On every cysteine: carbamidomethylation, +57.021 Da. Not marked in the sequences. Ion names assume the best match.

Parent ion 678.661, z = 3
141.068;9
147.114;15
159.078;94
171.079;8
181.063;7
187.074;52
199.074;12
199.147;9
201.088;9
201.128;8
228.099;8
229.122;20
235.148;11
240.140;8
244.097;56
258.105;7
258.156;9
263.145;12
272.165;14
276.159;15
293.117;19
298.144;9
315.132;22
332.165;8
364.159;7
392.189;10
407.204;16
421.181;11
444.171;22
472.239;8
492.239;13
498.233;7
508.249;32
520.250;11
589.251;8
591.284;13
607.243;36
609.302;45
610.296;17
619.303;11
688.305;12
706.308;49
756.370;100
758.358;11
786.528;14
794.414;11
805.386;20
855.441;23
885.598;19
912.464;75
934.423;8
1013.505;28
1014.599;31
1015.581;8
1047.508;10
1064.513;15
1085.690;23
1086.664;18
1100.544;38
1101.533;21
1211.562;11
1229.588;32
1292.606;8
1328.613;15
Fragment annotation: 147.114 = y1, 159.078 = a2, 187.074 = b2, 199.147 = internal-VV, 201.088 = internal-AE, 201.128 = internal-VE-28, 229.122 = internal-VE, 235.148 = internal-YV-28, 244.097 = b3, 263.145 = internal-YV, 276.159 = y2, 293.117 = internal-EY, 315.132 = b4, 392.189 = internal-EYV, 407.204 = y3, 421.181 = internal-GAEY, 444.171 = b5, 508.249 = y4, 591.284 = y5-18, 607.243 = b6, 609.302 = y5, 688.305 = b7-18, 706.308 = b7, 756.370 = y6, 805.386 = b8, 855.441 = y7, 912.464 = y8, 934.423 = b9, 1013.505 = y9, 1100.544 = y10, 1211.562 = y11-18, 1229.588 = y11
Best hit: DAGAEYVVESTGVFTTMEK 99%
Mods: none
Elemental formula: C88H136N20O33S
Calculated monoisotopic mass: 2032.9299 Da
Backbone bonds with an ion: 17 of 18
Stretches of unproven order: D1-A2

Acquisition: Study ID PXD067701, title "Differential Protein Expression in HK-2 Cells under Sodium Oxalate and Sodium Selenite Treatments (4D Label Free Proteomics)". The sample under study is from Homo sapiens. Recorded for this sample: strain: HK-2; material: cells; treatment: sodium oxalate. Enzyme: trypsin. Acquisition: HCD on Q Exactive.